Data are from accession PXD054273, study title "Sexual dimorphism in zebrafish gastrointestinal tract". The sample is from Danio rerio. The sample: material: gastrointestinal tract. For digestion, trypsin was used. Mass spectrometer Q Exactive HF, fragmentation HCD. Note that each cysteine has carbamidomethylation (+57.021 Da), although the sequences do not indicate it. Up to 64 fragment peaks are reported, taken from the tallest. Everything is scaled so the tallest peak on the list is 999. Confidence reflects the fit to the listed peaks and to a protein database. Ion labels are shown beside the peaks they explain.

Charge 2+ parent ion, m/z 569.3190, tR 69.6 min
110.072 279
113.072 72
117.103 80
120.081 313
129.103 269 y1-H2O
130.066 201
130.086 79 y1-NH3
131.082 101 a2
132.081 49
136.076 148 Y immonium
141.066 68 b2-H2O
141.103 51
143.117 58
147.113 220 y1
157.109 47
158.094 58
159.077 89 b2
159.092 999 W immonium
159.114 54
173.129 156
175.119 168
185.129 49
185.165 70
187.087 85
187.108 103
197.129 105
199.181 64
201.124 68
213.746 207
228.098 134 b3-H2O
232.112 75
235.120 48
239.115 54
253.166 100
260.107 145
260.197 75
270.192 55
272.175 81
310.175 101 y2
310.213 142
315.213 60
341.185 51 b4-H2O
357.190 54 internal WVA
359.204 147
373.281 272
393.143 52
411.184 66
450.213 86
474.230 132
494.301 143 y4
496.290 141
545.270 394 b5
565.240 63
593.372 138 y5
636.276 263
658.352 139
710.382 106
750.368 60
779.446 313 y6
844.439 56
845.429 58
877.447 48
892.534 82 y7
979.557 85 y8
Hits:
1. GTSLWVALYK (99%)
Theoretical neutral mass: 1136.6230 Da | Mass error: +0.4 ppm | Backbone bonds with an ion: 7 of 9 | Protein's organism: Danio rerio | Measured neutral mass: 1136.623 Da